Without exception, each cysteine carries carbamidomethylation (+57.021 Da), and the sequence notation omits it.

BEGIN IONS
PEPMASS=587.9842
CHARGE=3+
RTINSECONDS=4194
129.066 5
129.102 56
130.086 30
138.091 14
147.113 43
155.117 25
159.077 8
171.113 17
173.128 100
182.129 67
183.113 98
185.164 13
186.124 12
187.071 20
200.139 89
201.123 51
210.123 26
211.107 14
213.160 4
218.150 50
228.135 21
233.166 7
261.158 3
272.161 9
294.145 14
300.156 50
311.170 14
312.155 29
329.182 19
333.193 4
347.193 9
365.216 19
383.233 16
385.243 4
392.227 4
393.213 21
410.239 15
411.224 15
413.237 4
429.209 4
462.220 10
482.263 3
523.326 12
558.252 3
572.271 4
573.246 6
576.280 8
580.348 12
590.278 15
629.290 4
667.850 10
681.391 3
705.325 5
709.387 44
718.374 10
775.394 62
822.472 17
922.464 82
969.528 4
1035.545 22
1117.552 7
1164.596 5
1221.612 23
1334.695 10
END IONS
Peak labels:
| m/z | ion |
|---|---|
| 147.113 | y1 +K |
| 218.150 | y2 +A |
| 347.193 | y3 +E |
| 462.220 | y4 +D |
| 590.278 | y5 +Q |
| 718.374 | y6 +K |
| 775.394 | y7 +G |
| 922.464 | y8 +F |
| 1035.545 | y9 +I |
| 1164.596 | y10 +E |
| 1221.612 | y11 +G |
| 1334.695 | y12 +L |
| 667.850 | y12 2+ |
| 228.135 | b2 +QV |
| 329.182 | b3 +T |
| 129.102 | y1-H2O |
| 130.086 | y1-NH3 |
| 201.123 | y2-NH3 |
| 572.271 | y5-H2O |
| 573.246 | y5-NH3 |
| 210.123 | b2-H2O |
| 211.107 | b2-NH3 |
| 311.170 | b3-H2O |
| 312.155 | b3-NH3 |
| 410.239 | b4-H2O |
| 411.224 | b4-NH3 |
| 523.326 | b5-H2O |
| 580.348 | b6-H2O |
| 709.387 | b7-H2O |
| 822.472 | b8-H2O |
| 200.139 | a2 |
| 159.077 | int GE-CO |
| 171.113 | int LG |
| 185.164 | int VL-CO |
| 186.124 | int GK |
| 187.071 | int GE |
| 213.160 | int VL |
| 233.166 | int IF-CO |
| 261.158 | int IF |
| 300.156 | int LGE |
| 333.193 | int FGK |
| 413.237 | int LGEI |
| 429.209 | int GKQD |
Assignment: QVTVLGEIFGKQDEAK - 99%
Modified residues: none | Molecular formula: C78H128N20O26 | Calculated mass: 1760.9309 Da | Mass error: -0.1 ppm | Explained intensity: 69% | Backbone bonds with an ion: 14 of 15 | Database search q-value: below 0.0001 | Precursor neutral mass: 1760.931 Da

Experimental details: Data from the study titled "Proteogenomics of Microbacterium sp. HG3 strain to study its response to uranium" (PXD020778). The origin of the sample is Microbacterium sp. Conditions of this sample: strain: HG3. The digestion used trypsin. MS used: Q Exactive HF.